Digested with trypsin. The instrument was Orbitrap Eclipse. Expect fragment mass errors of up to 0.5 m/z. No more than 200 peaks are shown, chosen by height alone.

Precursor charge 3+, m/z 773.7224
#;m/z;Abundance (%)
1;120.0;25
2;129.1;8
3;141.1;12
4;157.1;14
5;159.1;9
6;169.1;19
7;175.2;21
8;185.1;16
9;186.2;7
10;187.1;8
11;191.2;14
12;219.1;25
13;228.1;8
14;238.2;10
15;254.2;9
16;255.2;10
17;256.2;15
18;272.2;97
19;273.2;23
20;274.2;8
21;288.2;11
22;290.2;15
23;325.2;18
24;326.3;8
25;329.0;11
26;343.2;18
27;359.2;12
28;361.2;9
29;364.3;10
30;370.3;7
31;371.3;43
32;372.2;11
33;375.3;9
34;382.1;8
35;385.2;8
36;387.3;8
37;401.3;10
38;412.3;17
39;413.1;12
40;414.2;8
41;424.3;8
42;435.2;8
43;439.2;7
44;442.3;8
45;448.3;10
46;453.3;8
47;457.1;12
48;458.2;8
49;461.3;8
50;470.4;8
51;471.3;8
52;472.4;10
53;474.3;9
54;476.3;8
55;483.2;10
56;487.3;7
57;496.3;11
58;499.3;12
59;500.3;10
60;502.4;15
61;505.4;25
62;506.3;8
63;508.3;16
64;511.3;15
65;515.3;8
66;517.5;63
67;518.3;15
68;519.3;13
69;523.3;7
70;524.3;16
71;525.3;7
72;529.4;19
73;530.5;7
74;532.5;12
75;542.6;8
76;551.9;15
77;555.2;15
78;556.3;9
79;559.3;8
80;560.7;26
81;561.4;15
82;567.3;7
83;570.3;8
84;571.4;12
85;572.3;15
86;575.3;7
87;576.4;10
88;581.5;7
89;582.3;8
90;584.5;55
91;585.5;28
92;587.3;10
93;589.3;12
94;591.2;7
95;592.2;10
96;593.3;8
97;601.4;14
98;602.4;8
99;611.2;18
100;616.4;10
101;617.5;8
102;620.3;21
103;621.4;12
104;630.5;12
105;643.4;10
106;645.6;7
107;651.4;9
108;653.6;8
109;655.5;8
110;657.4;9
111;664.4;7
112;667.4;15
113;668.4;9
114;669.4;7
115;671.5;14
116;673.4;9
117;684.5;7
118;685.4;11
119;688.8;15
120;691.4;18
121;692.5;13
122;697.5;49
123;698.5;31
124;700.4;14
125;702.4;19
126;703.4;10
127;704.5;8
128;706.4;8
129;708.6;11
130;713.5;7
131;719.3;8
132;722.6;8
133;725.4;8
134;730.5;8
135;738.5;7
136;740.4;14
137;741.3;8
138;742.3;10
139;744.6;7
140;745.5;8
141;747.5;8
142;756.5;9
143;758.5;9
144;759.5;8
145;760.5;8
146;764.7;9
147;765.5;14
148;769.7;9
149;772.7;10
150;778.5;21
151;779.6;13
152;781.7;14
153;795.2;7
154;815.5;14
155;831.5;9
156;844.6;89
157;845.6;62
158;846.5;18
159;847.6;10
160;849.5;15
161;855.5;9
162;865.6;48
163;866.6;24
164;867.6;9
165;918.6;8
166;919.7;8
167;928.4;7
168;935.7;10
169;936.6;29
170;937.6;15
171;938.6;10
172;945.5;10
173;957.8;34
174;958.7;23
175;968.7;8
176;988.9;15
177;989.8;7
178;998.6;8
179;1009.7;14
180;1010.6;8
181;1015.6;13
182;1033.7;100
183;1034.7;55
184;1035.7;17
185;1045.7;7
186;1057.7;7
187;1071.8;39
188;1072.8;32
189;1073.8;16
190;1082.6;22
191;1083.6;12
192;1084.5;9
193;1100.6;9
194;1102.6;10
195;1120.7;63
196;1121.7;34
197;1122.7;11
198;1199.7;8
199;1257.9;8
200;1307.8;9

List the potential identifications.
FAASFFSPSASVSPASSATASTLK
Assignment confidence: very high, 99%

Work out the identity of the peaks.
1033.7: y11
272.2: b3-H2O
1120.7: y12
517.5: y11++
1034.7: y11 isotope
865.6: y9
1121.7: y12 isotope
936.6: y10 or b20++
219.1: b2
866.6: y9 isotope
620.3: y6
778.5: y8
691.4: y7
524.3: b5
502.4: y5-NH3
290.2: b3
740.4: b7-H2O
191.2: a2
671.5: b6
1015.6: y21++ or y11-H2O
779.6: y8 isotope
359.2: b4-H2O
448.3: y4
673.4: y7-H2O
855.5: b8
1100.6: b11
741.3: b7-H2O isotope
918.6: y10-H2O
1199.7: b12
129.1: y1-H2O